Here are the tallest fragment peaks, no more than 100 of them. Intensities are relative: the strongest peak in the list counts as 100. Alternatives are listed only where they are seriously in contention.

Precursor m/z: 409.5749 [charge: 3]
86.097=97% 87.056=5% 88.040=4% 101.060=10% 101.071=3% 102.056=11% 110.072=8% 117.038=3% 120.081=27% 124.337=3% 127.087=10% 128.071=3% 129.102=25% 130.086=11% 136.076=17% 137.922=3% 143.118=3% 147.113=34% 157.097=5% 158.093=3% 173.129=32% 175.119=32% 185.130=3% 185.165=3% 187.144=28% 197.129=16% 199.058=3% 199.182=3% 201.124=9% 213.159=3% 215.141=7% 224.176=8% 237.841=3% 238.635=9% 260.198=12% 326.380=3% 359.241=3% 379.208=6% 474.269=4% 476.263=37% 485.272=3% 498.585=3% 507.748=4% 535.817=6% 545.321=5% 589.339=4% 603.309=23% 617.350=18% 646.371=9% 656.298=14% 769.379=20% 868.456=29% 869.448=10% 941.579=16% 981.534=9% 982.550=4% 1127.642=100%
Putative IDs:
- VGETRPDLVLK	99%
Modifications: none | Molecular formula: C54H95N15O17 | Mass error: -0.1 ppm | Bond coverage: 6 of 10 | Measured neutral mass: 1225.703 Da | Order not fixed by the main ion series: T4-L8
Fragment assignments:
- 147.113: y1
- 260.198: y2
- 941.579: y8
- 535.817: y9++
- 1127.642: y10
- 157.097: b2
- 868.456: b8
- 130.086: y1-NH3
- 129.102: a2
- 185.165: int(LV-CO)
- 213.159: int(LV)
- 86.097: imm(L/I)
- 88.040: imm(D)
- 102.056: imm(E)

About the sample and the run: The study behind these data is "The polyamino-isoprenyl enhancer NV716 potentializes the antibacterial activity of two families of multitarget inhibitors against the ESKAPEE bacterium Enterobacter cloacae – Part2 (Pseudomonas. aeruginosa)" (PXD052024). Origin (species): Pseudomonas aeruginosa BWHPSA046. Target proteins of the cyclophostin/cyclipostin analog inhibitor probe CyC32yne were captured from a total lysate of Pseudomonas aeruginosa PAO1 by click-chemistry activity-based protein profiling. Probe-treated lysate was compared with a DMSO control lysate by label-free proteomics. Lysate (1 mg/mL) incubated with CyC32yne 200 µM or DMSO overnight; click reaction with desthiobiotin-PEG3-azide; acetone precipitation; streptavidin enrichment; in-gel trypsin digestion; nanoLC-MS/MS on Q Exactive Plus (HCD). Recorded for this sample: strain: PAO1; material: total cell lysate; extract: streptavidin enrichment of desthiobiotin-clicked proteins. Proteins were subjected to digestion with trypsin. Analysis was carried out on Q Exactive Plus. Charge deconvolution was applied to those fragments whose charge was readable.